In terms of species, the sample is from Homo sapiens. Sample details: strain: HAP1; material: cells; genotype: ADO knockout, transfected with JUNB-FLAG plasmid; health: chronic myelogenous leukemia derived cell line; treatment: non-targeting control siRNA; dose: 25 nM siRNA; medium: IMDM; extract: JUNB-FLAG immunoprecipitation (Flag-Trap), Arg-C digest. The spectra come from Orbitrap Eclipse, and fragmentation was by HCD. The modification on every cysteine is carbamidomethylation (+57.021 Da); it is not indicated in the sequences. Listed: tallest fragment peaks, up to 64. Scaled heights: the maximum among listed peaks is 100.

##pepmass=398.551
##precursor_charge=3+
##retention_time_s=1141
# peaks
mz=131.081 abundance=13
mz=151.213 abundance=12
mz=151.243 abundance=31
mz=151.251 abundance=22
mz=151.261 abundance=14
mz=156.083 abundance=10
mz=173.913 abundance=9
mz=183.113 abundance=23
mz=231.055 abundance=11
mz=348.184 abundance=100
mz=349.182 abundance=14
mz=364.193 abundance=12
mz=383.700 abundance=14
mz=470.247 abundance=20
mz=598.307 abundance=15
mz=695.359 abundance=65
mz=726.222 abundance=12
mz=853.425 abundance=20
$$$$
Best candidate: AGVISAPQSHAR, probable, 90%
Bonds covered: 5 of 11
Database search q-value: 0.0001
Taxon: Homo sapiens
Residues the ladder does not order: A1-I4, S9-R12
Fragment ions: {"348.18": "y6++", "383.70": "y7++", "470.25": "y4", "598.31": "y5", "695.36": "y6", "853.43": "y8"}